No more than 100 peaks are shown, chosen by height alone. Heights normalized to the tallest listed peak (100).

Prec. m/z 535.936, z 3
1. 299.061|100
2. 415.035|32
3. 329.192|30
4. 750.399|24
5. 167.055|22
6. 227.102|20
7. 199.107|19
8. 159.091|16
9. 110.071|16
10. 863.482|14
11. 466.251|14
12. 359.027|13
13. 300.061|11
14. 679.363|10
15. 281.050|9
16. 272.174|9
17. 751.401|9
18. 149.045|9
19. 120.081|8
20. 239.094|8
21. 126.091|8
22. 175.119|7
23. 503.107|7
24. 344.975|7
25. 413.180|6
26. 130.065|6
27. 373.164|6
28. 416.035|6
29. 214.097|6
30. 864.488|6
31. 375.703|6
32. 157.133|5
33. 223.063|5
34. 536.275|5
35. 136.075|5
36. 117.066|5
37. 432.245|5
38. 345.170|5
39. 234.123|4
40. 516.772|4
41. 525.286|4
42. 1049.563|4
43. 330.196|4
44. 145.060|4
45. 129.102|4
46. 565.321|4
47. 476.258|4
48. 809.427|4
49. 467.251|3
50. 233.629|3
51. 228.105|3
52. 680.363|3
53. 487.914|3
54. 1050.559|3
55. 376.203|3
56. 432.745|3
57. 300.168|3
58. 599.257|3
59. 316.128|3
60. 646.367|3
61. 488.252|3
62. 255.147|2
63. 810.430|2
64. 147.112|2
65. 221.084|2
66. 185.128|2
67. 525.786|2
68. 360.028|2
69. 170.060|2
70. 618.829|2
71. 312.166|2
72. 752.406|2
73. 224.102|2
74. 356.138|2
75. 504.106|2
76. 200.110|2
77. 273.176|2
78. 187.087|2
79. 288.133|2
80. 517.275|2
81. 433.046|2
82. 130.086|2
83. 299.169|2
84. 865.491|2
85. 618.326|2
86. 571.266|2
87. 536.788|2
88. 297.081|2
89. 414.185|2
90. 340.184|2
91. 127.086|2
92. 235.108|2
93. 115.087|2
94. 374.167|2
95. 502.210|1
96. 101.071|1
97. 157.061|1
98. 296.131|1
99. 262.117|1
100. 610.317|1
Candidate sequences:
  GSPEWWIANVHPGR	99%
Modifications: none
Chemical formula: C74H104N22O19
Calculated mass: 1604.7848 Da
Explained intensity: 37%
Cleavages seen: 10 of 13
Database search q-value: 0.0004
Source protein: Large ribosomal subunit protein uL16 (rplP, Q9L0D3)
Location: 88-101
Interpreted peaks:
329.192: y3
750.399: y7
159.091: W immonium
110.071: H immonium
863.482: y8
466.251: y4
679.363: y6
751.401: y7 iso1
175.119: y1
413.180: internal-PEW
864.488: y8 iso1
375.703: y7²⁺
117.066: a2
432.245: y8²⁺
516.772: y9-NH3²⁺
525.286: y9²⁺
1049.563: y9
330.196: y3 iso1
145.060: b2
565.321: y5
467.251: y4 iso1
233.629: y4²⁺
680.363: y6 iso1
487.914: y12³⁺
1050.559: y9 iso1
376.203: y7²⁺ iso1
432.745: y8²⁺ iso1
599.257: internal-PEWW
488.252: y12³⁺ iso1
525.786: y9²⁺ iso1
618.829: y10²⁺ iso1
312.166: y3-NH3
752.406: y7 iso2
224.102: b3-H2O
517.275: y9-NH3²⁺ iso1
299.169: internal-IAN
865.491: y8 iso2
618.326: y10²⁺
414.185: internal-PEW iso1
340.184: y6²⁺
502.210: internal-EWW

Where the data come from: Origin (species): Streptomyces coelicolor. Mycelium from TSB with 50 mM glucose was lysed in urea buffer with deacetylase inhibitors, TCA-precipitated and trypsin-digested. Acetyl- or succinyl-lysine peptides were enriched with antibody beads and run by nanoLC-MS/MS, data-dependent top 20, on a Q Exactive Orbitrap. Experimental condition: strain: M145; material: mycelium cells; medium: TSB with 50 mM glucose; time: log phase, 2 days. enzyme=trypsin. Spectra were recorded on Q Exactive HF-X using HCD fragmentation.